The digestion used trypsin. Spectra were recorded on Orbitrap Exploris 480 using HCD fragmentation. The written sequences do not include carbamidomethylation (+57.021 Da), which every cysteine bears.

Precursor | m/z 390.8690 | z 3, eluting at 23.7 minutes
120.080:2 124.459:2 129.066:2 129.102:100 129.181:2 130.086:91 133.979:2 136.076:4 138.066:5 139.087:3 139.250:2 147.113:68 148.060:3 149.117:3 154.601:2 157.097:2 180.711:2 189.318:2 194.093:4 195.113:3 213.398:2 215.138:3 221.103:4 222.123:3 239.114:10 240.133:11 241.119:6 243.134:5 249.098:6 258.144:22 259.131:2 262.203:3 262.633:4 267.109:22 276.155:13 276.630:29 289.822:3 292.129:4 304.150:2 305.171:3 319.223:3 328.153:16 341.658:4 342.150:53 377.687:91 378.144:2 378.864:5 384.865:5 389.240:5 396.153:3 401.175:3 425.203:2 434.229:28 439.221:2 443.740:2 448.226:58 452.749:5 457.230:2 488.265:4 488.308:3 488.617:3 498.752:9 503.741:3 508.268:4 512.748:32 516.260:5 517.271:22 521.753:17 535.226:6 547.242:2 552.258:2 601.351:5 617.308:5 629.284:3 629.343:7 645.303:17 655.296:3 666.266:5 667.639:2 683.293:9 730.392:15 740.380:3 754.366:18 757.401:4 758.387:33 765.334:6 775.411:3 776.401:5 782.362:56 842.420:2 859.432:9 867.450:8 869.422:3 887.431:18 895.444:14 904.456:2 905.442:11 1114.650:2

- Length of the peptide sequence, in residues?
  Residues: 9.

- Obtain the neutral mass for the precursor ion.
  1169.585 Da, the result of (m/z minus 1.00728) times 3.

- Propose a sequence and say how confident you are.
  HEERMVIEK
ID confidence: high
Alternative assignments: nothing close

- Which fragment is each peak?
  y1 147.113; y2 276.155; y3 389.240; y4 488.308; y7++ 452.749; y8++ 517.271; b2 267.109; b3 396.153; b4 552.258; b4++ 276.630; b5 683.293; b5++ 342.150; b6 782.362; b7 895.444; b7++ 448.226; b8++ 512.748; y1-H2O 129.102; y1-NH3 130.086; y2-H2O 258.144; y2-NH3 259.131; y7-H2O++ 443.740; y8-H2O++ 508.268; b2-H2O 249.098; b3-H2O 378.144; b4-NH3 535.226; b5-NH3 666.266; b6-NH3 765.334; b7-H2O++ 439.221; b8-H2O++ 503.741; a2 239.114; a5 655.296; a6 754.366; a7 867.450; p-H2O+++ 384.865; int(IE-CO) 215.138; int(IE) 243.134; int(ERMV) 516.260